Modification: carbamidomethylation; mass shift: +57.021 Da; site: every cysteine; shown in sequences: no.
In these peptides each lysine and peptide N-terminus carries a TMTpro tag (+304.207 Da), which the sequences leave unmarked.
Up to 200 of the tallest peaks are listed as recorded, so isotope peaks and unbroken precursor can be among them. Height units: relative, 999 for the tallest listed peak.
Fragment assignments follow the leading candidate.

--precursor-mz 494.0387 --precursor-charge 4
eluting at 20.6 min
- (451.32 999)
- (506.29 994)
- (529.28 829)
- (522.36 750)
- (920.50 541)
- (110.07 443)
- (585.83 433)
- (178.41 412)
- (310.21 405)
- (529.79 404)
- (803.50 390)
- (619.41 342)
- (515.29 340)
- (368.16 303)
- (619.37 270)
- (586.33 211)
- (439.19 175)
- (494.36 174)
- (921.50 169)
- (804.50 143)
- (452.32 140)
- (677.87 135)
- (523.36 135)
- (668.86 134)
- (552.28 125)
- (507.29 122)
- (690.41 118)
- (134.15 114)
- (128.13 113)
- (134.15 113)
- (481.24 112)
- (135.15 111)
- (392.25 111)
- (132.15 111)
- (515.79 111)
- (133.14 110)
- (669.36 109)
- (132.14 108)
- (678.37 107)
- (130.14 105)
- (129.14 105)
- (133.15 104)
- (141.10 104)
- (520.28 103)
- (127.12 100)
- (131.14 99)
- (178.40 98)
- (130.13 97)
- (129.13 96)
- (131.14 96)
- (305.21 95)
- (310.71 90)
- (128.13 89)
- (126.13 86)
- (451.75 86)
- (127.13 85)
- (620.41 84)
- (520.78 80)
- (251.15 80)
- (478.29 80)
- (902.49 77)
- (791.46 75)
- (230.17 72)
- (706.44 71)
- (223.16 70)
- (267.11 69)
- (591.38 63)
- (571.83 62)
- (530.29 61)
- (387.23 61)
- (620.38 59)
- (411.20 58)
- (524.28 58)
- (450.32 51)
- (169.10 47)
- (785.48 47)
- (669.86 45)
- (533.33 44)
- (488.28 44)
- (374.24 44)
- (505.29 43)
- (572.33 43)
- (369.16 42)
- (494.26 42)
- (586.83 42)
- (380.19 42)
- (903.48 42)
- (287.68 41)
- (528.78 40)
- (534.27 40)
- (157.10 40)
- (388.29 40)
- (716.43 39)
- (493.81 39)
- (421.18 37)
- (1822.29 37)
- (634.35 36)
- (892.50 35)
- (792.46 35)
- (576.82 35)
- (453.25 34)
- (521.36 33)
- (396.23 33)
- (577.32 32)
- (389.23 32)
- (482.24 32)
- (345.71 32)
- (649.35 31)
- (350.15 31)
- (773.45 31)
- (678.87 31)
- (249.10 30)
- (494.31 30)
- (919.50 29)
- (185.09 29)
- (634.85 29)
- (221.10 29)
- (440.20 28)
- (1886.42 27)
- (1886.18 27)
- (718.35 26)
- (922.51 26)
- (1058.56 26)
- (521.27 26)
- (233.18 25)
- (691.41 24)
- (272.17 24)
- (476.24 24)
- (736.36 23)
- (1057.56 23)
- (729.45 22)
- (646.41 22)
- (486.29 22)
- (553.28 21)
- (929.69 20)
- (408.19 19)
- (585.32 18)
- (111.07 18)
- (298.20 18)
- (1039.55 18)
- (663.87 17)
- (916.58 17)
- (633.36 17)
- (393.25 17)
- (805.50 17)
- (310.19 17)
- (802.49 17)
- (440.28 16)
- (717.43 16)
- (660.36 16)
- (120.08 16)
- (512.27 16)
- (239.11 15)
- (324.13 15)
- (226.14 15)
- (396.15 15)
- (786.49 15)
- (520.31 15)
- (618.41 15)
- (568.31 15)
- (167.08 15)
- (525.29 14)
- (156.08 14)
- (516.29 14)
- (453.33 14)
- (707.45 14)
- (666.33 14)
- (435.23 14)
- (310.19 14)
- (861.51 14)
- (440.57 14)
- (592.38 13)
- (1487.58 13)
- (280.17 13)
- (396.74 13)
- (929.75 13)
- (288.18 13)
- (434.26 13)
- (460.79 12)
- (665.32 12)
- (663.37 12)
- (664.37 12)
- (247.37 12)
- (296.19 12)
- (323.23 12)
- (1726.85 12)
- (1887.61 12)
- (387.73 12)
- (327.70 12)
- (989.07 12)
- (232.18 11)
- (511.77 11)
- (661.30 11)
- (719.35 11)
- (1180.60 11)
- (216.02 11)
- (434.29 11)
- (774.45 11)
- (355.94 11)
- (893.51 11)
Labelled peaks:
ion	m/z
y1+	451.32
y2+	522.36
y3+	619.41
y3++	310.21
y4+	706.44
y5+	803.50
y6+	916.58
b1+	392.25
b2+	506.29
b3+	619.37
b4+	690.41
b5+	791.46
b6+	920.50
b7+	1057.56
b7++	529.28
b8++	585.83
b9++	634.35
b10++	677.87
y1-NH3+	434.29
y5-H2O+	785.48
y9-H2O++	633.36
b2-H2O+	488.28
b5-H2O+	773.45
b6-H2O+	902.49
b6-NH3+	903.48
b7-H2O+	1039.55
b7-H2O++	520.28
b8-H2O++	576.82
b10-H2O++	668.86
a2+	478.29
a3+	591.38
a6+	892.50
int. PA-CO	141.10
int. PS-CO	157.10
int. PS-H2O	167.08
int. PA	169.10
int. PS	185.09
int. HI-CO	223.16
int. EH-CO	239.11
int. EH-H2O	249.10
int. HI	251.15
int. EH	267.11
int. TEH-H2O	350.15
int. TEH	368.16
int. EHI	380.19
int. HIPS	435.23
int. ATEH	439.19
int. TEHI	481.24
H immonium	110.07
cleaved tag	305.21
tag reporter	126.13
tag reporter	127.12
tag reporter	127.13
tag reporter	128.13
tag reporter	128.13
tag reporter	129.13
tag reporter	129.14
tag reporter	130.13
tag reporter	130.14
tag reporter	131.14
tag reporter	131.14
tag reporter	132.14
tag reporter	132.15
tag reporter	133.14
tag reporter	133.15
tag reporter	134.15
tag reporter	134.15
tag reporter	135.15
H immonium iso1	111.07
y3++ iso1	310.71
int. TEH iso1	369.16
b1+ iso1	393.25
int. ATEH iso1	440.20
y1+ iso1	452.32
y1+ iso2	453.33
int. TEHI iso1	482.24
b2+ iso1	507.29
b7-H2O++ iso1	520.78
y2+ iso1	523.36
b7++ iso1	529.79
b7++ iso2	530.29
b8-H2O++ iso1	577.32
b8++ iso1	586.33
b8++ iso2	586.83
a3+ iso1	592.38
b3+ iso1	620.38
y3+ iso1	620.41
b9++ iso1	634.85
b10-H2O++ iso1	669.36
b10-H2O++ iso2	669.86
b10++ iso1	678.37
b10++ iso2	678.87
b4+ iso1	691.41
y4+ iso1	707.45
b5-H2O+ iso1	774.45
y5-H2O+ iso1	786.49
b5+ iso1	792.46
y5+ iso1	804.50
y5+ iso2	805.50
a6+ iso1	893.51
b6+ iso1	921.50
b6+ iso2	922.51
b7+ iso1	1058.56
Call: SNIATEHIPSPAK (99%)
Chemical formula: C75[13C]14H147N19[15N]4O26 | Precursor error: +0.9 ppm | Protein's organism: Homo sapiens | Precursor neutral mass: 1972.126 Da | Order taken from the database: none

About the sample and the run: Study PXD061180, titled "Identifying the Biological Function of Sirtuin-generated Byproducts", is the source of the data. The origin of the sample is Homo sapiens. Sample conditions: strain: HCT116; material: cell lysate; extract: soluble fraction after 48-58 °C heat gradient; multiplexed treatments: water control, O-acetyl-ADP-ribose, ADP-ribose, nicotinamide, NAD, AMP (1 mM each). Protease: trypsin. For these measurements the instrument was Orbitrap Fusion Lumos and fragmentation was done by HCD.